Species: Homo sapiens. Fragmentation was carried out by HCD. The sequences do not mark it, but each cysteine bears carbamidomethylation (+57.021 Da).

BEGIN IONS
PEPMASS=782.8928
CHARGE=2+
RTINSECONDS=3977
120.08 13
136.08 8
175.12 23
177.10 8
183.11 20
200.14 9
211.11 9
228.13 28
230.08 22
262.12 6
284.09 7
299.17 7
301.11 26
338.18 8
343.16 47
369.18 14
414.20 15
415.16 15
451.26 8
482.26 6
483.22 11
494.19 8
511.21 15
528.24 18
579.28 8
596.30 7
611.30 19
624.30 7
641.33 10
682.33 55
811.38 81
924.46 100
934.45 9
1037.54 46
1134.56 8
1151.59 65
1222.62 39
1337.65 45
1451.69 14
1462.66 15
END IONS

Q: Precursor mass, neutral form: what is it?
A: 1563.771 Da. Working: subtract the proton mass 1.00728 from the m/z, then multiply by 2.

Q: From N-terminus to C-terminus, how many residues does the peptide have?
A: The peptide is 13 residues long.

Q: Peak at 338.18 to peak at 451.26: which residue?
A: The two peaks differ by 113.08; this matches leucine or isoleucine (L/I), residue mass 113.08.

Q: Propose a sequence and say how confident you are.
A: INDANLLEACIYR
Est. probability: 99%

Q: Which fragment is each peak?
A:
- immonium Y, 136.08
- y1, 175.12
- a2, 200.14
- b2-NH3, 211.11
- b2, 228.13
- int(ND), 230.08
- int(ANL), 299.17
- int(NDA), 301.11
- y2, 338.18
- b3, 343.16
- b4, 414.20
- int(NDAN), 415.16
- y3, 451.26
- b5-NH3, 511.21
- b5, 528.24
- y4, 611.30
- b6-NH3, 624.30
- b6, 641.33
- y5, 682.33
- y6, 811.38
- y7, 924.46
- y8, 1037.54
- y9-NH3, 1134.56
- y9, 1151.59
- y10, 1222.62
- y11, 1337.65
- y12, 1451.69

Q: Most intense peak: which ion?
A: The signal at m/z 924.46 is annotated y7: the last 7 residues (LEACIYR), charge 1+.